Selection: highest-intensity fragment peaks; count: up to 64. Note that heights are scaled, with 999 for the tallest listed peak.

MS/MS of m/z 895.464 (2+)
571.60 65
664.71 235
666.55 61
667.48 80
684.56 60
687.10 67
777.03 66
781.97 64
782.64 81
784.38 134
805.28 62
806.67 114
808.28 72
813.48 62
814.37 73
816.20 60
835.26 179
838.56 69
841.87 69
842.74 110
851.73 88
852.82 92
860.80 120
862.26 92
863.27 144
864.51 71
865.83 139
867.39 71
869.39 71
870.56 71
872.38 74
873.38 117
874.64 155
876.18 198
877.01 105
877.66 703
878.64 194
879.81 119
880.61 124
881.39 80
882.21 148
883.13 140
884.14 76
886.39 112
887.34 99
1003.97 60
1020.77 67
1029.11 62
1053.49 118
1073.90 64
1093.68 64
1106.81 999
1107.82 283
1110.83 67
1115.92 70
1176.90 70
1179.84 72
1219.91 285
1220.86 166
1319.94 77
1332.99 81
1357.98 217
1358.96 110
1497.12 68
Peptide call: NLTEILPEEEKAEFK
Probability correct: 0.99
Alternatives: none
PTMs: none; Calculated mass: 1788.9145 Da; Intensity explained: 28%; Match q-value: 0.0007; Source protein: TCTP domain-containing protein (SELMODRAFT_161252, D8SHD6); Residues: 97-111; Taxon: Selaginella moellendorffii
Labelled peaks: 571.60 = b5, 666.55 = b6-H2O, 667.48 = b6-NH3, 684.56 = b6, 880.61 = y7, 1106.81 = y9, 1107.82 = y9 iso1, 1219.91 = y10, 1220.86 = y10 iso1, 1332.99 = y11, 1497.12 = b13

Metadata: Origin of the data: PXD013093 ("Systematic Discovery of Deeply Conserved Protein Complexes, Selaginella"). The specimen is from Selaginella moellendorffii. Sample conditions: run type: fraction series; material: green tissue; extract: native protein extract, size exclusion chromatography; fraction: SEC fraction 26. Cleavage enzyme: trypsin. The instrument was Orbitrap Fusion Lumos. Fragment m/z values are accurate only to about 0.5.